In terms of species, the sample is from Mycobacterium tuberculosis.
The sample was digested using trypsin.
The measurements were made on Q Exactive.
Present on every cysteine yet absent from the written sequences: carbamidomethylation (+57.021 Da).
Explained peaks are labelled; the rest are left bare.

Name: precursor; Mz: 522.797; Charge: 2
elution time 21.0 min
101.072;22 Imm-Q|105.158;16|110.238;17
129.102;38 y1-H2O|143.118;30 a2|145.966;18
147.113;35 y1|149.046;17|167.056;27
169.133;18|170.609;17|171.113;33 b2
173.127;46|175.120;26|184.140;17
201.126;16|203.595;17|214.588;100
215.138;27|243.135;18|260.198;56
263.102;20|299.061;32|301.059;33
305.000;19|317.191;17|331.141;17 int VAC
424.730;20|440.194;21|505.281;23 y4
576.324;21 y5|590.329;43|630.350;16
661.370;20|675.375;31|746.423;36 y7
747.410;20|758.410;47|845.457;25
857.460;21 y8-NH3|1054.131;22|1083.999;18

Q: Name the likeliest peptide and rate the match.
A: VAQAVACVVK
ID confidence: secure, 99%
Alternatives: none close

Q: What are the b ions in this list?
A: b2.

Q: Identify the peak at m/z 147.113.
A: The peak at m/z 147.113 is assigned to y1, which represents the last residue (K), charge 1+.